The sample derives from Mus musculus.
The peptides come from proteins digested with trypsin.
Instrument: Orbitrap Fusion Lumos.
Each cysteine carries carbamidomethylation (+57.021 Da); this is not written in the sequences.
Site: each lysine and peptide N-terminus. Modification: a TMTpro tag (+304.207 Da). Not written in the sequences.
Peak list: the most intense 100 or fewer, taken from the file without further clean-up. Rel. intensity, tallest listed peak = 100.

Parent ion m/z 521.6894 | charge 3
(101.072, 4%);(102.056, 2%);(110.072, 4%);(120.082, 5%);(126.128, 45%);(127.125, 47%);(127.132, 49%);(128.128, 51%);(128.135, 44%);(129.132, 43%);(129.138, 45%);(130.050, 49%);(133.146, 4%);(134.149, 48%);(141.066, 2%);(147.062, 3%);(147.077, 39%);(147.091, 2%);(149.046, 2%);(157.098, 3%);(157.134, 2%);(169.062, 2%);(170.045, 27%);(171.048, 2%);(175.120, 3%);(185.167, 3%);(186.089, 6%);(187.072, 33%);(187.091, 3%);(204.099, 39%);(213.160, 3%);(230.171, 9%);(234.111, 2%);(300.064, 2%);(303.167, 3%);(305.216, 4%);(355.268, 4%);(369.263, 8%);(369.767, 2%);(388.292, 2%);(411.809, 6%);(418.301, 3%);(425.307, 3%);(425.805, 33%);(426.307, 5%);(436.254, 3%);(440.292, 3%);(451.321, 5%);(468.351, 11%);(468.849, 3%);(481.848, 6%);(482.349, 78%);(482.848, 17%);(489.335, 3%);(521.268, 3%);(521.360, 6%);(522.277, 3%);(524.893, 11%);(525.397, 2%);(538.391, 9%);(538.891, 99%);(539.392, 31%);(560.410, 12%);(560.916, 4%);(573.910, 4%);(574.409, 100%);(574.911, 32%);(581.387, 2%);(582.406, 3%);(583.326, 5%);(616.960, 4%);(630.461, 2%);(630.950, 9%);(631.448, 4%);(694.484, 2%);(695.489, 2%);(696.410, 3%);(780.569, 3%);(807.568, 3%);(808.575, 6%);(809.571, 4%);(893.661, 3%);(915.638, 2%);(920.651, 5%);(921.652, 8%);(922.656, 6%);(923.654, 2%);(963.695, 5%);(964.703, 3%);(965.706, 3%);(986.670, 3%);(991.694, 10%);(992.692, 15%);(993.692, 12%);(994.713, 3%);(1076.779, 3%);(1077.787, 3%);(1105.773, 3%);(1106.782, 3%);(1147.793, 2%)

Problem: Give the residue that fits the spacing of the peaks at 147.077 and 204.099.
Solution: The gap equals 57.022 and corresponds to glycine (G), which has a residue mass of 57.021.

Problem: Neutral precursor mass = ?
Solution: It comes to 1562.046 Da, via (m/z − 1.00728) × 3.

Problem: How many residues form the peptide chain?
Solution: It contains 9 residues.

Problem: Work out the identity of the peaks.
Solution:
y1+ 147.077
y2+ 204.099
y3+ 303.167
b1++ 369.263
b2++ 425.805
b3+ 963.695
b3++ 482.349
b4+ 1076.779
b4++ 538.891
b5++ 574.409
b6++ 630.950
y2-H2O+ 186.089
y2-NH3+ 187.072
int(VG) 157.098
int(IV-CO) 185.167
int(IV) 213.160
imm(Q) 101.072
whole tag 305.216
reporter ion 126.128
reporter ion 127.125
reporter ion 127.132
reporter ion 128.128
reporter ion 128.135
reporter ion 129.132
reporter ion 129.138
reporter ion 133.146
reporter ion 134.149
b1++ 13C 369.767
b2++ 13C 426.307
b3++ 13C 482.848
b4++ 13C 539.392
b5++ 13C 574.911
b6++ 13C 631.448
b3+ 13C 964.703
b3+ 13C2 965.706
b4+ 13C 1077.787

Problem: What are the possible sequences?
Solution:
* KLLLAIVGQ (prob. 0.99)

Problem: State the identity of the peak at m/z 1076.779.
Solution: The peak at m/z 1076.779 is assigned to b4+, which represents the first 4 residues (KLLL), charge 1+.

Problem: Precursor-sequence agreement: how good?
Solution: The theoretical m/z is 521.6878, which gives an error of +3.0 ppm.

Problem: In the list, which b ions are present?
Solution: b1, b2, b3, b4, b5 and b6.